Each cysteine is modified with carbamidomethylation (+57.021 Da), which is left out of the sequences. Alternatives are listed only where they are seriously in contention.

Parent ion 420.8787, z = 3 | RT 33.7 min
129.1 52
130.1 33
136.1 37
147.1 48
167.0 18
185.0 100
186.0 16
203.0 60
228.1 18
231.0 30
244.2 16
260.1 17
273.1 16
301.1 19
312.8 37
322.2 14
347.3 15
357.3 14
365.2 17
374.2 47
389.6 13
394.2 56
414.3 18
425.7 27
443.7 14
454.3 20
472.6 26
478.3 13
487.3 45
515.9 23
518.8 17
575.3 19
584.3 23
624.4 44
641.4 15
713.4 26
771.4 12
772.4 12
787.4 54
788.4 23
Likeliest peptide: DDSGVYHINLK
Match confidence: 0.99
Formula: C55H85N15O19
From protein: Myosin-binding protein C, slow-type (MYBPC1, Q00872)
Residues: 592-602
Organism: Homo sapiens
Measured neutral mass: 1259.614 Da
Explained peaks: 129.1 is y1-H2O, 136.1 is Y immonium, 147.1 is y1, 203.0 is a2, 231.0 is b2, 244.2 is y4++, 260.1 is y2, 312.8 is y5++, 374.2 is y3, 394.2 is y6++, 443.7 is y7++, 472.6 is y8++, 487.3 is y4, 515.9 is y9++, 624.4 is y5, 787.4 is y6, 788.4 is y6 isotope

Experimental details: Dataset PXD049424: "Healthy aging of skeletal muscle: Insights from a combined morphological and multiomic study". The sample was obtained from Homo sapiens. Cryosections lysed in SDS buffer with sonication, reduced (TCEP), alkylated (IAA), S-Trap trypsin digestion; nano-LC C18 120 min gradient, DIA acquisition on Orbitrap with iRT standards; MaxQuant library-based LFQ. Sample conditions: material: skeletal muscle biopsy; clinical group: healthy (no neuromuscular disorder); extract: whole tissue protein lysate, tryptic digest. Peptides were produced with trypsin as the protease. These are HCD spectra acquired on Orbitrap Fusion Lumos. The fragment scans are low resolution (about ±0.5 m/z).